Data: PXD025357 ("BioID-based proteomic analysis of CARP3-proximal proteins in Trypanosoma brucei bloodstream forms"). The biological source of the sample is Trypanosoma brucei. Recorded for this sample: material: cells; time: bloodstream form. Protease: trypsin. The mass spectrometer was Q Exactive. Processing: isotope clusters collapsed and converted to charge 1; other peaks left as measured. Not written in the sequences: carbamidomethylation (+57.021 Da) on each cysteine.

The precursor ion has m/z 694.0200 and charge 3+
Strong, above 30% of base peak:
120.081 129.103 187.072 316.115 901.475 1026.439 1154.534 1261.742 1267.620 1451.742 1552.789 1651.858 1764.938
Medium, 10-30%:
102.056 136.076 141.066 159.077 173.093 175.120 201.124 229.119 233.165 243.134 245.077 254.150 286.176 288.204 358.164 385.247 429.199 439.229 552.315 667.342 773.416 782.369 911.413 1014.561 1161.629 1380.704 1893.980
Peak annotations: y1 (175.120); y3 (439.229); y4 (552.315); y5 (667.342); y6 (782.369); y7 (911.413); y8 (1026.439); y9 (1154.534); y10 (1267.620); y11 (1380.704); y12 (1451.742); y13 (1552.789); y14 (1651.858); y15 (1764.938); y16 (1893.980); b2 (187.072); b3 (316.115); b4 (429.199); a2 (159.077); int TA (173.093); int VT (201.124); int DL (229.119); int EL (243.134); int DE (245.077); int TAL (286.176); int DEL (358.164); int LVTA (385.247); imm E (102.056); imm Y (136.076)
Leading candidate: ADELVTALIKDEDDLYTR 99%
Modifications: none
Molecular formula: C90H146N22O34
Source protein: Golgi reassembly stacking protein (GRASP homologue), putative (Tb11.02.0260, Q386P4)
Protein's organism: Trypanosoma brucei
Order not shown by the fragments: A1-D2, Y16-T17